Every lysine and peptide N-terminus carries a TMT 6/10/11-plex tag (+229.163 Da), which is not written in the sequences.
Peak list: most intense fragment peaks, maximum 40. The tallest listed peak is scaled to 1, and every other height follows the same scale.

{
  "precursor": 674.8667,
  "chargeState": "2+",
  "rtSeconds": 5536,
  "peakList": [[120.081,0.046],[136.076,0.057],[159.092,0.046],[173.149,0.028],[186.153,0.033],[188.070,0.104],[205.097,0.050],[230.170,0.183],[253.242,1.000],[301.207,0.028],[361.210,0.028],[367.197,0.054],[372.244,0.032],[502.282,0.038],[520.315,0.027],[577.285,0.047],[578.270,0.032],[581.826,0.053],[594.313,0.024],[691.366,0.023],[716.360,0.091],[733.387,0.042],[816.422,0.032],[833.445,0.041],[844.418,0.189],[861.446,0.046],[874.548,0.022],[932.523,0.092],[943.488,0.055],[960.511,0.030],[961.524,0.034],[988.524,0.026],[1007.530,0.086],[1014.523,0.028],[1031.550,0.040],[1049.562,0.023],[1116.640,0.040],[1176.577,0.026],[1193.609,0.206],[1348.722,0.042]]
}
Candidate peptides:
1) MSERQVALW (0.99)
Elemental formula: C57[13C]4H98N15[15N]O16S
Explained intensity: 36%
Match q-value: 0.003
Protein's organism: Homo sapiens
Observed mass: 1347.719 Da
Order not shown by the fragments: S2-E3
Fragment annotation: {"immonium W": 159.092, "y1": 205.097, "whole tag": 230.170, "b1": 361.210, "b4^2+": 367.197, "b3": 577.285, "b4-17": 716.360, "b4": 733.387, "a5": 833.445, "b5-17": 844.418, "b5": 861.446, "a6": 932.523, "b6-17": 943.488, "b6": 960.511, "y8": 988.524, "b7-17": 1014.523, "b7": 1031.550, "prec": 1348.722}

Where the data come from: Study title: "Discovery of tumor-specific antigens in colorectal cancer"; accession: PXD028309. The sample analysed here came from Homo sapiens. Sample conditions: material: colon tissue (tumor and matched normal adjacent tissue); clinical group: colorectal cancer patient; extract: MHC class I immunoprecipitation (W6/32); tmt channels: normal adjacent tissue (126) and tumor (127N). Proteolysis: trypsin. The mass spectrometer was Orbitrap Exploris 480.